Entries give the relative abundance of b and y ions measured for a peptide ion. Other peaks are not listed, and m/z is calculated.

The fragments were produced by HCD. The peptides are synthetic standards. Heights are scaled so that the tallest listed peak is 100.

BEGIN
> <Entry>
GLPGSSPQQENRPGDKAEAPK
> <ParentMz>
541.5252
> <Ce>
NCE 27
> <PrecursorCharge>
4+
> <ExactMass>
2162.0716
  147.11|1 [y1]
  171.11|3 [b2]
  244.17|1 [y2]
  258.14|1 [y5^2]
  268.17|1 [b3]
  315.20|1 [y3]
  322.19|1 [y6^2]
  480.58|1 [y13^3]
  499.25|100 [b6]
  515.28|1 [y5]
  550.27|1 [b16^3]
  555.62|3 [y15^3]
  584.63|1 [y16^3]
  591.81|2 [y11^2]
  613.64|1 [y17^3]
  616.97|1 [b18^3]
  632.65|4 [y18^3]
  643.38|1 [y6]
  656.34|3 [y12^2]
  665.00|28 [y19^3]
  703.34|1 [b14^2]
  720.37|5 [y13^2]
  784.39|1 [y14^2]
  832.92|1 [y15^2]
  876.44|1 [y16^2]
  912.48|1 [y9]
  919.95|1 [y17^2]
  948.46|1 [y18^2]
END

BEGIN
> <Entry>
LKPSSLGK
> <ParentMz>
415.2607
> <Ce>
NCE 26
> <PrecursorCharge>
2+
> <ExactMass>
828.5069
  147.11|8 [y1]
  204.13|2 [y2]
  242.19|14 [b2]
  294.67|11 [y6^2]
  358.72|6 [y7^2]
  404.25|2 [y4]
  491.28|2 [y5]
  588.34|100 [y6]
END

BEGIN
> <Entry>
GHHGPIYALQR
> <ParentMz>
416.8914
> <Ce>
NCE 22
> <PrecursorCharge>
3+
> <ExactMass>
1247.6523
  175.12|11 [y1]
  195.09|3 [b2]
  208.63|5 [y3^2]
  243.61|22 [b5^2]
  244.15|10 [y4^2]
  300.16|66 [b6^2]
  303.18|26 [y2]
  325.68|28 [y5^2]
  332.15|4 [b3]
  381.69|64 [b7^2]
  389.17|10 [b4]
  416.26|66 [y3]
  473.75|6 [b9^2]
  486.22|3 [b5]
  487.30|100 [y4]
  527.79|4 [y9^2]
  599.30|34 [b6]
  650.36|73 [y5]
  762.37|9 [b7]
  763.45|2 [y6]
  833.41|6 [b8]
END

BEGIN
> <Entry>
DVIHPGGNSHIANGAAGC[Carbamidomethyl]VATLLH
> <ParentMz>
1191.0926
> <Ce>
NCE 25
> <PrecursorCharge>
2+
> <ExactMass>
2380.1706
  156.08|17 [y1]
  269.16|17 [y2]
  382.24|8 [y3]
  465.25|40 [b4]
  483.29|12 [y4]
  554.33|11 [y5]
  653.40|5 [y6]
  864.90|5 [b18^2]
  870.45|8 [y8]
  877.42|4 [b9]
  914.43|8 [b19^2]
  941.49|8 [y9]
  949.95|21 [b20^2]
  958.97|54 [y20^2]
  1000.47|22 [b21^2]
  1027.50|33 [y21^2]
  1057.02|49 [b22^2]
  1069.55|7 [y11]
  1084.04|6 [y22^2]
  1113.56|100 [b23^2]
  1127.56|11 [b11]
  1133.58|18 [y23^2]
  1183.59|11 [y12]
  1254.63|5 [y13]
END

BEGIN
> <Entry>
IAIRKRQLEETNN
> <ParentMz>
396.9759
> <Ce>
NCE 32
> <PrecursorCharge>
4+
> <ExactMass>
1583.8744
  133.06|45 [y1]
  185.13|13 [b2]
  369.76|6 [b6^2]
  370.24|9 [b9^3]
  413.25|9 [b10^3]
  433.79|14 [b7^2]
  446.93|5 [b11^3]
  490.33|11 [b8^2]
  554.85|81 [b9^2]
  619.37|100 [b10^2]
  669.90|18 [b11^2]
END

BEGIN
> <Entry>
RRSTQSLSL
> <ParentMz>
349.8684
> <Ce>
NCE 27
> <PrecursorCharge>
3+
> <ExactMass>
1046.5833
  132.10|58 [y1]
  219.13|25 [y2]
  251.15|4 [b4^2]
  313.21|2 [b2]
  315.18|17 [b5^2]
  358.69|100 [b6^2]
  415.24|53 [b7^2]
  458.75|50 [b8^2]
  501.29|2 [b4]
  629.35|3 [b5]
  716.38|6 [b6]
  829.46|4 [b7]
END

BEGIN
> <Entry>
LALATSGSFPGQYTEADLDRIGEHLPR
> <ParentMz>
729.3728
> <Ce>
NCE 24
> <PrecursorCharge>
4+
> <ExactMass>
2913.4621
  175.12|3 [y1]
  185.13|31 [b2]
  272.17|2 [y2]
  298.21|26 [b3]
  369.25|14 [b4]
  470.30|8 [b5]
  489.29|2 [y8^2]
  522.31|2 [y4]
  541.28|5 [y14^3]
  546.80|1 [y9^2]
  557.33|4 [b6]
  595.64|7 [y15^3]
  603.34|6 [y10^2]
  614.35|3 [b7]
  638.32|5 [y16^3]
  657.33|2 [y17^3]
  660.85|8 [y11^2]
  689.68|100 [y18^3]
  696.37|16 [y12^2]
  701.38|7 [b8]
  708.38|2 [y6]
  738.70|20 [y19^3]
  760.89|14 [y13^2]
  767.71|3 [y20^3]
  786.72|14 [y21^3]
  811.42|25 [y14^2]
  815.73|22 [y22^3]
  848.45|6 [b9]
  849.41|32 [y23^3]
  873.09|12 [y24^3]
  892.95|24 [y15^2]
  910.79|6 [y25^3]
  985.49|9 [y17^2]
  1034.02|55 [y18^2]
  1223.09|2 [y22^2]
END